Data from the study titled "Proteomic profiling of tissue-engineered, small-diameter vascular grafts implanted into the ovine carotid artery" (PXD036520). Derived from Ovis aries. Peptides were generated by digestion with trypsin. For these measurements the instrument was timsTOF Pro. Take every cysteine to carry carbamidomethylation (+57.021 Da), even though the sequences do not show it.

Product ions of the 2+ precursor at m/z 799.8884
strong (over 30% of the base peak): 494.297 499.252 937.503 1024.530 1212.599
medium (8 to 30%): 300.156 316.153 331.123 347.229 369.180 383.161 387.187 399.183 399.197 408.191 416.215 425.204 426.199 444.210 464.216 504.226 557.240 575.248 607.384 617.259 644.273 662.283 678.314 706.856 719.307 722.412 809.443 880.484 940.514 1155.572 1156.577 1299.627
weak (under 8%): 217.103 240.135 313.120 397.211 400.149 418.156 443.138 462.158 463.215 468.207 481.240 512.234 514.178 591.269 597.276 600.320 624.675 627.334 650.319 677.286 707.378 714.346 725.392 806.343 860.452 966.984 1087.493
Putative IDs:
  ADLSGMSGASDLFISK 0.99
Modified residues: none; Formula: C68H111N17O25S; Error: -2.2 ppm; Explained intensity: 65%; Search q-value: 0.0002; Measured neutral mass: 1597.762 Da
Annotated peaks: 300.156 (b3); 316.153 (internal DLS); 331.123 (internal GASD); 347.229 (y3); 369.180 (b4-H2O); 387.187 (b4); 416.215 (a5); 426.199 (b5-H2O); 444.210 (b5); 494.297 (y4); 557.240 (b6-H2O); 575.248 (b6); 607.384 (y5); 644.273 (b7-H2O); 650.319 (y13++); 662.283 (b7); 706.856 (y14++); 719.307 (b8); 722.412 (y6); 809.443 (y7); 880.484 (y8); 937.503 (y9); 1024.530 (y10); 1155.572 (y11); 1156.577 (y11 13C); 1212.599 (y12); 1299.627 (y13)